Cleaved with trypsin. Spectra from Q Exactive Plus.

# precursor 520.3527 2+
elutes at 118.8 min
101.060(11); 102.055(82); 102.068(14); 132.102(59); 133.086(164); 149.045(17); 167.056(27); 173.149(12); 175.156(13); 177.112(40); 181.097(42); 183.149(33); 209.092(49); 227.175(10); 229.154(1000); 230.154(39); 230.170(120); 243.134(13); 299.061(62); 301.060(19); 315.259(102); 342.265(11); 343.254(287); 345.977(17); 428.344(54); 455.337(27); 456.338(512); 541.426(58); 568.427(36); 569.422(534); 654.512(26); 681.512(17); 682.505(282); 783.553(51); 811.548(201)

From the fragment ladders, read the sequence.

With m/z 520.3527 and charge 2+, the precursor has a neutral mass of 1038.691 Da.

b-ion series, N-terminus onward, starting at 1.007 (a proton):
b1 343.254: +342.247 = L/I with the terminal +229.16
b2 456.338: +113.084 = L/I
b3 569.422: +113.084 = L/I
b4 682.505: +113.083 = L/I
b5 811.548: +129.043 = E
End of the b ladder to MH+ - H2O: 210.14 = a gap, perhaps L/I + P

Putting the steps together: [TMT6plex]-LLLLE[210.14 Da]. This is not a full sequence. L is written for L/I.

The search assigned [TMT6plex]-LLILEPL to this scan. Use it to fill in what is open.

PL accounts for the 210.14 gap (calc. 210.137).
The whole peptide comes to 1038.689 Da, against 1038.691 measured.

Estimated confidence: firm, 98%
Peak annotations: 132.10 y1, 229.15 y2, 343.25 b1, 456.34 b2, 569.42 b3, 682.51 b4, 811.55 b5, 315.26 a1, 428.34 a2, 541.43 a3, 654.51 a4, 783.55 a5, 227.18 int(LI), 243.13 int(LE), 102.06 imm. E, 230.17 cleaved tag